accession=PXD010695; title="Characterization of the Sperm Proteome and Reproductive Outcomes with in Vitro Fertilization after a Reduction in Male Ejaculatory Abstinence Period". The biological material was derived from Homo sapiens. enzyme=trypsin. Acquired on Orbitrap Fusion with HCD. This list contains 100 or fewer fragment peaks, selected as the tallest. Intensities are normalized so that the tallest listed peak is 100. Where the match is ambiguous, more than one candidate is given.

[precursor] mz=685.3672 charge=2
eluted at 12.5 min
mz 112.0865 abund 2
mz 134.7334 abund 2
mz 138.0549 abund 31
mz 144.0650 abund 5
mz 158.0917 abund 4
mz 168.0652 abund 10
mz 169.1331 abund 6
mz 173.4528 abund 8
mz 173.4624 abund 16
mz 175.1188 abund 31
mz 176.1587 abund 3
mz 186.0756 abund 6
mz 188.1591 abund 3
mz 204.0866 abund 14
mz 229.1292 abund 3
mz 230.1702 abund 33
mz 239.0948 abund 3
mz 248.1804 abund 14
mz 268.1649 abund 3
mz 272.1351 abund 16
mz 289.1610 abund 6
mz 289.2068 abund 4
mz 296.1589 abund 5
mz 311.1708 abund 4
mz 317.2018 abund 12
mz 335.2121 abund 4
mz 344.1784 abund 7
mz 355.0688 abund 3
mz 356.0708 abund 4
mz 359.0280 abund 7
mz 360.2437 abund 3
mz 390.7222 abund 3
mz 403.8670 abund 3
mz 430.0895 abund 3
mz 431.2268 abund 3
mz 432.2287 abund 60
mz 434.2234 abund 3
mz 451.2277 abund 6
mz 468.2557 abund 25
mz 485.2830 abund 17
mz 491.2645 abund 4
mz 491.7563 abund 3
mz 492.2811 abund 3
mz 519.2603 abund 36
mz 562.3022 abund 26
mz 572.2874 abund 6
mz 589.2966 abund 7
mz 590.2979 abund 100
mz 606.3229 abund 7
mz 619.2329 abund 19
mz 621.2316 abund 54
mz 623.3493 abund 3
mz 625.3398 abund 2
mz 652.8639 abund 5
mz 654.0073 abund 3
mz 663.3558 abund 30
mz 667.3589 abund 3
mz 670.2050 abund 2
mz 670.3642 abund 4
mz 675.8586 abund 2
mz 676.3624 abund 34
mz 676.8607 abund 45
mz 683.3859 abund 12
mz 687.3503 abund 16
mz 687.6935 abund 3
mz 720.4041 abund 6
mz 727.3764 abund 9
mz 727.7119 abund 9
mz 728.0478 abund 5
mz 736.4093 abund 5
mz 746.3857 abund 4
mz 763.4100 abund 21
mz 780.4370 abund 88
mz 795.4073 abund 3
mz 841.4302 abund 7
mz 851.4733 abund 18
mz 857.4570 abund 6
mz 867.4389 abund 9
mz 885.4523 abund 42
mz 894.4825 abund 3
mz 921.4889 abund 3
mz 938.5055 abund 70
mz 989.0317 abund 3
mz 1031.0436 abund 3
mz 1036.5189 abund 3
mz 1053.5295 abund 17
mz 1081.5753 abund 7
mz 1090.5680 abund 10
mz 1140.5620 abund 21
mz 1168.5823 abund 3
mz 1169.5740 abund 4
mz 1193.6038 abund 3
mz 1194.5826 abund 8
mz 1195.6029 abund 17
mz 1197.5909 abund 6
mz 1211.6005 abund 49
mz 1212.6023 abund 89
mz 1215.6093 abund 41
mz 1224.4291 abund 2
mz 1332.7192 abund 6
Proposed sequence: [+229.1629]-SDSAPPTPVNR
Estimated probability: 99%
Share of listed intensity explained: 56%
Backbone bonds with an ion: 8 of 10
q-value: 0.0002
Protein's organism: Homo sapiens
Annotation: [(175.1188, "y1"), (289.1610, "y2"), (485.2830, "y4"), (683.3859, "y6"), (780.4370, "y7"), (390.7222, "y7++"), (851.4733, "y8"), (938.5055, "y9"), (1053.5295, "y10"), (317.2018, "b1"), (432.2287, "b2"), (519.2603, "b3"), (590.2979, "b4"), (687.3503, "b5"), (885.4523, "b7"), (1081.5753, "b9"), (158.0917, "y1-NH3"), (272.1351, "y2-NH3"), (468.2557, "y4-NH3"), (763.4100, "y7-NH3"), (572.2874, "b4-H2O"), (867.4389, "b7-H2O"), (289.2068, "a1"), (491.2645, "a3"), (562.3022, "a4"), (857.4570, "a7"), (676.3624, "precursor-H2O++"), (296.1589, "int. PPT"), (311.1708, "int. PVN"), (492.2811, "int. PPTPV"), (606.3229, "int. PPTPVN"), (112.0865, "Imm-R-NH3"), (230.1702, "cleaved tag"), (676.8607, "precursor-H2O++ isotope")]